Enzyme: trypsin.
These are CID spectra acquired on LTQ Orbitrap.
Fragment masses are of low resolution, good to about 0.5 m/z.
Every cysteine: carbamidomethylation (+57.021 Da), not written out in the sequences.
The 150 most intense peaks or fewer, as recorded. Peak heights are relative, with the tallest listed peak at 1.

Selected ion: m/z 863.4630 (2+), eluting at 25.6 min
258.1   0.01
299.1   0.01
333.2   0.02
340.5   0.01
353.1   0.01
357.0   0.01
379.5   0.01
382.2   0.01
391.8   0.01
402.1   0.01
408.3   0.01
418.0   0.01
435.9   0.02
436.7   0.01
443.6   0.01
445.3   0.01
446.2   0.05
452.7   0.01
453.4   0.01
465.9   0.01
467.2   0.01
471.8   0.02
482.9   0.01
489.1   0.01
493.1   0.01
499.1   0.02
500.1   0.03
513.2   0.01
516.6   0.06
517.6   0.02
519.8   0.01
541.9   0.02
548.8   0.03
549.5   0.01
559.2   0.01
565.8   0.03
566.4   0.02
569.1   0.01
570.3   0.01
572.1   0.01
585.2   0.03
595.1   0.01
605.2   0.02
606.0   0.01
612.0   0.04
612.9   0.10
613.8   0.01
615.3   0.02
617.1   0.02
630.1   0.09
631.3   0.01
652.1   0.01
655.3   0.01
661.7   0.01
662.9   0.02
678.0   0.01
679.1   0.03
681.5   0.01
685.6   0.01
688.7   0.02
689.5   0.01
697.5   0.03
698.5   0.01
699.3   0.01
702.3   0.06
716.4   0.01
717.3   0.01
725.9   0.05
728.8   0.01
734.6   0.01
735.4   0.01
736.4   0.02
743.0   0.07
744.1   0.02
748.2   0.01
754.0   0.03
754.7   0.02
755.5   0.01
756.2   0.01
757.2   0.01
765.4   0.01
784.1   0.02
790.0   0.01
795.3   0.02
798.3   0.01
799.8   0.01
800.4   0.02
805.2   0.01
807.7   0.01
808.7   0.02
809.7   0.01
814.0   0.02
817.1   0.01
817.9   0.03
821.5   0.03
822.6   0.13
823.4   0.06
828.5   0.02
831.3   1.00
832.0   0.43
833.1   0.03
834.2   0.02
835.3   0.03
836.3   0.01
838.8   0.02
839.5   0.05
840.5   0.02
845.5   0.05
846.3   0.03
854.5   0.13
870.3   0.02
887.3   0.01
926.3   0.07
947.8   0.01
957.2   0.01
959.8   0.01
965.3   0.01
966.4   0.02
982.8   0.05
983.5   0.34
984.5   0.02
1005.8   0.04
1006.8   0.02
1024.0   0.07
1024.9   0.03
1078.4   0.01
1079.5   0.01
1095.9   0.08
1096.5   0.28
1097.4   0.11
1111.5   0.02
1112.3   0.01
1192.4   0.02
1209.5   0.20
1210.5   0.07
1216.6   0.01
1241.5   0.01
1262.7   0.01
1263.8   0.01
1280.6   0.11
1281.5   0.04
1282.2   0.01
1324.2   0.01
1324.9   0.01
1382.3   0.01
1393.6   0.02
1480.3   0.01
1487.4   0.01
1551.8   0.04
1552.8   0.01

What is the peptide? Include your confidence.
M[+15.9949]ANLAIIGSHSVNGVAR
Match probability: 99%

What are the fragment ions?
983.5 (y10), 1096.5 (y11), 1209.5 (y12), 854.5 (precursor-H2O++), 1097.4 (y11 iso1), 1280.6 (y13), 612.9 (b6-NH3), 630.1 (b6), 926.3 (y9), 702.3 (y7), 839.5 (y8), 446.2 (b4), 1281.5 (y13 iso1), 1551.8 (b16), 500.1 (b5-NH3), 548.8 (y11++), 821.5 (y8-H2O), 697.5 (y14++), 984.5 (y10 iso1), 800.4 (b8), 1393.6 (y14), 605.2 (y12++), 966.4 (y10-NH3), 840.5 (y8 iso1), 613.8 (b6-NH3 iso1), 1552.8 (b16 iso1)

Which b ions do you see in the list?
b4, b6, b8 and b16.

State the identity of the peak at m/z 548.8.
Peak at m/z 548.8, assigned y11++: the last 11 residues (IGSHSVNGVAR), charge 2+.

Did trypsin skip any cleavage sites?
Count: 0.